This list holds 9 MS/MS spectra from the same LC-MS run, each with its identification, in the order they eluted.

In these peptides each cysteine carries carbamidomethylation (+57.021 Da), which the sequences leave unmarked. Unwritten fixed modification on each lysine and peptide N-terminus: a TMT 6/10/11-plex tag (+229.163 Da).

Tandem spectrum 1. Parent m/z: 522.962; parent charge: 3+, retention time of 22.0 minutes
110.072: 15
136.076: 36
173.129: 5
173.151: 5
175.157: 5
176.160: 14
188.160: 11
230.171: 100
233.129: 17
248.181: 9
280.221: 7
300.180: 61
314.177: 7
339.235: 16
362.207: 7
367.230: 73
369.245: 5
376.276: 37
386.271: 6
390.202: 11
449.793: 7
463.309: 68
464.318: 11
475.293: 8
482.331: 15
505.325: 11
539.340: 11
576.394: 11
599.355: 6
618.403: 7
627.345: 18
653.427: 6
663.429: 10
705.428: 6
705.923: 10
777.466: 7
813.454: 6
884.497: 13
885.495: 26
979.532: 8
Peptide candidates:
1. HPYYNSISK (confidence 99%)
Annotation:
y(1) 376.28
y(2) 463.31
y(3) 576.39
y(4) 663.43
y(5) 777.47
b(1) 367.23
b(3) 627.35
b(3)++ 314.18
a(1) 339.24
a(3) 599.36
H immonium 110.07
Y immonium 136.08
whole tag 230.17

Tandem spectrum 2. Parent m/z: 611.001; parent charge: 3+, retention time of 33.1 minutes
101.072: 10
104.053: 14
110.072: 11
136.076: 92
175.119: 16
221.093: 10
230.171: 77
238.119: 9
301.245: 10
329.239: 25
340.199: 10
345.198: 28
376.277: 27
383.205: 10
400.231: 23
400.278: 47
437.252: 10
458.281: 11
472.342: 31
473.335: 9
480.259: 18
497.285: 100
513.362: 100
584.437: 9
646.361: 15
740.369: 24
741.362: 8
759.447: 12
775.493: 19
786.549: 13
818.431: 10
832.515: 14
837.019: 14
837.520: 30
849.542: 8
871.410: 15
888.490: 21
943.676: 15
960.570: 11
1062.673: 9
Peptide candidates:
1. VALVYGQMNEPPGAR (confidence 99%)
Annotation:
y(1) 175.12
y(4) 400.23
y(5) 497.29
y(7) 740.37
y(8) 871.41
b(1) 329.24
b(2) 400.28
b(3) 513.36
b(5) 775.49
b(6) 832.52
b(7) 960.57
y(4)-NH3 383.21
y(5)-NH3 480.26
a(1) 301.25
int. YG 221.09
Q immonium 101.07
M immonium 104.05
Y immonium 136.08
whole tag 230.17
Likely also present: DLSTIEPLKK, 3+, precursor 611.06. Ions: y(1) 376.28, b(2) 458.28, b(4) 646.36, b(5) 759.45, b(6) 888.49, y(4) 943.68

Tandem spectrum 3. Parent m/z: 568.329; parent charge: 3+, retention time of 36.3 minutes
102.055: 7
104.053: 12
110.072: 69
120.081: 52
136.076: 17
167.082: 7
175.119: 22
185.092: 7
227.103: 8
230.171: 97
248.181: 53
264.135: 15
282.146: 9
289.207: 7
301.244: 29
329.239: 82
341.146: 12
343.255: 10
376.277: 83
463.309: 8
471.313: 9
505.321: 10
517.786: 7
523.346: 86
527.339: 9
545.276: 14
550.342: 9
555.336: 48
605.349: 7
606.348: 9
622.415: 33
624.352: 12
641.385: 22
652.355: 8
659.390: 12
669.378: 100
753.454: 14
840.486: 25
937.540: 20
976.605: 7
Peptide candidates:
1. VPENPPSMVFK (confidence 99%)
Annotation:
y(1) 376.28
y(2) 523.35
y(3) 622.42
y(4) 753.45
y(5) 840.49
y(6) 937.54
b(1) 329.24
b(3) 555.34
b(4) 669.38
b(4)-NH3 652.36
a(1) 301.24
a(3) 527.34
a(4) 641.39
int. PS-H2O 167.08
int. PS 185.09
int. PE 227.10
int. PPS-H2O 264.14
int. PPS 282.15
int. PEN 341.15
E immonium 102.06
M immonium 104.05
F immonium 120.08
whole tag 230.17

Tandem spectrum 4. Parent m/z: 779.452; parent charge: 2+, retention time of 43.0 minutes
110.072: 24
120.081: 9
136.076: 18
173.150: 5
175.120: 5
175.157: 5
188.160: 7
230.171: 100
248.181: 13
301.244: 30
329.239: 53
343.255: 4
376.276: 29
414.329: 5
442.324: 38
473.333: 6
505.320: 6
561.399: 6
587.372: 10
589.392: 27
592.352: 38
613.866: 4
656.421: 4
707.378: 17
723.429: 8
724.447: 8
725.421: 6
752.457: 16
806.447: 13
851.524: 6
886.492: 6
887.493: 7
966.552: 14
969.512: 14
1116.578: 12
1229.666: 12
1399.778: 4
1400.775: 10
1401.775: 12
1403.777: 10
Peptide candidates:
1. VLFYVDSEK (confidence 99%)
Annotation:
y(1) 376.28
y(2) 505.32
y(3) 592.35
y(4) 707.38
y(5) 806.45
y(6) 969.51
y(7) 1116.58
y(8) 1229.67
b(1) 329.24
b(2) 442.32
b(3) 589.39
b(4) 752.46
b(5) 851.52
b(6) 966.55
a(1) 301.24
a(2) 414.33
a(3) 561.40
F immonium 120.08
Y immonium 136.08
whole tag 230.17

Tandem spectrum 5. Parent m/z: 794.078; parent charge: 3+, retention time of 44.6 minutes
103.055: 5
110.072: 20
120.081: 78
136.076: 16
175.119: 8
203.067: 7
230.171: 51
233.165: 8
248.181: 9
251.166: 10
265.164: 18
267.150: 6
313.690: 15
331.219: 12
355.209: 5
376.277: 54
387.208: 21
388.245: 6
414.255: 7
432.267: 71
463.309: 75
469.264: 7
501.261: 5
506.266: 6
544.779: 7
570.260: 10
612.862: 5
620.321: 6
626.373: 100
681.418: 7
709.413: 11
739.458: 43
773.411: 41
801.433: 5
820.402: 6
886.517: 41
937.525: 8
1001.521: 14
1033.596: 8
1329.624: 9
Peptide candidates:
1. TTPPM[+15.9949]LDSDGSFFLYSK (confidence 99%)
Annotation:
y(1) 376.28
y(2) 463.31
y(3)++ 313.69
y(4) 739.46
y(6) 1033.60
b(1) 331.22
b(2) 432.27
b(4) 626.37
b(5) 773.41
b(7) 1001.52
b(2)-H2O 414.26
b(5)-CH4SO 709.41
b(7)-CH4SO 937.53
b(11)-H2O 1329.62
int. DS 203.07
int. PPM[+15.9949]LD 570.26
F immonium 120.08
Y immonium 136.08
whole tag 230.17

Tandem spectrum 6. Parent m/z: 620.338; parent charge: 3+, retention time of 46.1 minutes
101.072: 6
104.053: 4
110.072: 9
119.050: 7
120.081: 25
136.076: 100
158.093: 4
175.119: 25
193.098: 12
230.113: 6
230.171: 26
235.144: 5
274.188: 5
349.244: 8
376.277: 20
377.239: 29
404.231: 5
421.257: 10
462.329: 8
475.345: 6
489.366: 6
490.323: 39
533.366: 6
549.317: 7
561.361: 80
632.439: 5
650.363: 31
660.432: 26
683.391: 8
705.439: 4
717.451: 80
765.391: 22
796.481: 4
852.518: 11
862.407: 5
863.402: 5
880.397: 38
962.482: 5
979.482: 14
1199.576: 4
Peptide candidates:
1. FIAVGYVDDTQFVR (confidence 99%)
Annotation:
y(1) 175.12
y(2) 274.19
y(3) 421.26
y(4) 549.32
y(5) 650.36
y(6) 765.39
y(8) 979.48
y(10) 1199.58
b(1) 377.24
b(2) 490.32
b(3) 561.36
b(4) 660.43
b(5) 717.45
y(1)-NH3 158.09
y(3)-NH3 404.23
y(7)-H2O 862.41
a(1) 349.24
a(2) 462.33
a(3) 533.37
a(4) 632.44
int. TQ 230.11
Q immonium 101.07
F immonium 120.08
Y immonium 136.08
whole tag 230.17

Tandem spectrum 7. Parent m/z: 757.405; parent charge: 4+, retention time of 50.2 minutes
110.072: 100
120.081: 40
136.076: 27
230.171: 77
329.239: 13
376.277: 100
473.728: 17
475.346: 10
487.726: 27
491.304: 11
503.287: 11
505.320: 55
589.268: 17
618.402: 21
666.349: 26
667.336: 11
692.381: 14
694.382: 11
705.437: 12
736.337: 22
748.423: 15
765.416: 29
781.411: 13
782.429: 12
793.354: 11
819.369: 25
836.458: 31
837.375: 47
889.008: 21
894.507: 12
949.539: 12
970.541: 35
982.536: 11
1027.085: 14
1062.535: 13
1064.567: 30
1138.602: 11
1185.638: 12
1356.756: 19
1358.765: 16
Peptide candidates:
1. DDEFTHLYTLIVRPDNTYEVK (confidence 90%)
Annotation:
y(1) 376.28
y(2) 475.35
y(6) 982.54
y(13)++ 889.01
y(14)++ 970.54
y(15)++ 1027.09
b(3) 589.27
b(4) 736.34
b(6)++ 487.73
b(5)-H2O 819.37
H immonium 110.07
F immonium 120.08
Y immonium 136.08
whole tag 230.17

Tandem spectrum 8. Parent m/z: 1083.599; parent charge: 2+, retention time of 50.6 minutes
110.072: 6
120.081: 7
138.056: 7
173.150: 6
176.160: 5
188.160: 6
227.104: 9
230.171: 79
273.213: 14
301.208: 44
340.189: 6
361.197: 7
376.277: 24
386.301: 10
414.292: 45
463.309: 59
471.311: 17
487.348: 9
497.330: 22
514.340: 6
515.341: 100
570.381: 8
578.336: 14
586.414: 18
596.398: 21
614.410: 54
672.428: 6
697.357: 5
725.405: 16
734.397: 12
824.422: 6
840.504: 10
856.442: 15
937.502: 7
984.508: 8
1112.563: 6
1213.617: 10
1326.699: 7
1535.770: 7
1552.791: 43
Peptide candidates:
1. ALTVPELTQQMFDSK (confidence 99%)
Annotation:
y(1) 376.28
y(2) 463.31
y(3) 578.34
y(4) 725.41
y(5) 856.44
y(6) 984.51
y(7) 1112.56
y(8) 1213.62
y(9) 1326.70
y(11) 1552.79
b(1) 301.21
b(2) 414.29
b(3) 515.34
b(4) 614.41
b(6) 840.50
y(11)-NH3 1535.77
b(3)-H2O 497.33
b(4)-H2O 596.40
a(1) 273.21
a(2) 386.30
a(3) 487.35
a(4) 586.41
int. PE 227.10
int. PEL 340.19
int. PELTQQ 697.36
F immonium 120.08
whole tag 230.17

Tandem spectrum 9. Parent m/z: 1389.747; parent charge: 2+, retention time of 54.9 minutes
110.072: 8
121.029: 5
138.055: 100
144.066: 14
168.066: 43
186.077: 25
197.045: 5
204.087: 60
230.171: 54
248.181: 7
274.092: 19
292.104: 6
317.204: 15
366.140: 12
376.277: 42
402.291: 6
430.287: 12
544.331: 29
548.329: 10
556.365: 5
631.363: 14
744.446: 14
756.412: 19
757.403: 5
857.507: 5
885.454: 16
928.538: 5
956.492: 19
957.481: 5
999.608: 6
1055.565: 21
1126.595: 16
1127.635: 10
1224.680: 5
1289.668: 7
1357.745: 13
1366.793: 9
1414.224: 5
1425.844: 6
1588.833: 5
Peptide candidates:
1. SINPDEAVAYGAAVQAAILM[+15.9949]GDK (confidence 99%)
Annotation:
y(1) 376.28
y(3) 548.33
b(1) 317.20
b(2) 430.29
b(3) 544.33
b(5) 756.41
b(6) 885.45
b(7) 956.49
b(8) 1055.57
b(9) 1126.60
b(10) 1289.67
y(4)-CH4SO 631.36
y(5)-CH4SO 744.45
y(8)-CH4SO 999.61
a(2) 402.29
precursor-CH4SO++ 1357.75
whole tag 230.17

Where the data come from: In terms of species, the sample is from Homo sapiens. Synovial tissue lysed in SDT buffer (SDS, Tris, DTT), trypsin digestion, TMT labelling, high pH reversed-phase fractionation into fractions, LC-MS/MS on Q Exactive. Conditions of this sample: run type: fraction series; material: synovial tissue; mixed groups: rheumatoid arthritis pools and osteoarthritis pools; extract: high pH reversed-phase peptide fraction. Peptides were produced with trypsin as the protease. The instrument in this experiment was Q Exactive; ions were fragmented by HCD.